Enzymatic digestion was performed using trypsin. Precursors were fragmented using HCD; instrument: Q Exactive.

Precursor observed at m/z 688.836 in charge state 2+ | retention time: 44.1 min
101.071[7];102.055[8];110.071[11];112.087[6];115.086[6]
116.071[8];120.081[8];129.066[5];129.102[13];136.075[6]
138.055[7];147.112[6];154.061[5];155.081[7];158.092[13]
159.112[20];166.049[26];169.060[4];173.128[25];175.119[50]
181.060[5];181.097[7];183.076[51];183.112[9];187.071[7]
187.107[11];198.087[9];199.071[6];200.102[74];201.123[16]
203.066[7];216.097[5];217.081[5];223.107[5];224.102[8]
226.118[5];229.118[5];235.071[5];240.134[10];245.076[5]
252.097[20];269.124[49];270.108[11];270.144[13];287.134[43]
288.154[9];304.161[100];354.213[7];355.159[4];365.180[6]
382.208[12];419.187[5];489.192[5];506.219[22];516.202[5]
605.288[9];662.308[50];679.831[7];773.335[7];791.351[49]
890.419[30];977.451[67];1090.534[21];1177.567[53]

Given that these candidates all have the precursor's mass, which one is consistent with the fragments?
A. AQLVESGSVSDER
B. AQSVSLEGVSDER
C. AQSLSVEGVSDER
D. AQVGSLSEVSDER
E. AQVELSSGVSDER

The answer is AQSLSVEGVSDER, option C. Tally of matched b and y ions: 7 for A, 11 for B, 13 for C, 7 for D and 8 for E.

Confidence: 0.99
Assignments: 304.161 y2 | 200.102 b2 | 977.451 y9 | 1177.567 y11 | 183.076 b2-NH3 | 175.119 y1 | 662.308 y6 | 791.351 y7 | 269.124 b3-H2O | 287.134 b3 | 890.419 y8 | 173.128 internal SL-CO | 506.219 y4 | 1090.534 y10 | 159.112 internal SV-CO | 201.123 internal SL | 158.092 y1-NH3 | 270.144 internal SLS-H2O | 382.208 b4-H2O | 270.108 b3-NH3 | 187.107 internal SV | 198.087 internal QS-H2O | 183.112 internal SL-H2O | 288.154 internal SLS | 605.288 y5 | 102.055 imm(E) | 203.066 internal SD | 773.335 y7-H2O | 101.071 imm(Q) | 679.831 prec-H2O++ | 187.071 internal EG | 112.087 imm(R-NH3) | 216.097 internal QS | 489.192 y4-NH3 | 217.081 internal DE-CO | 229.118 internal VE | 419.187 y3 | 245.076 internal DE | 169.060 internal EG-H2O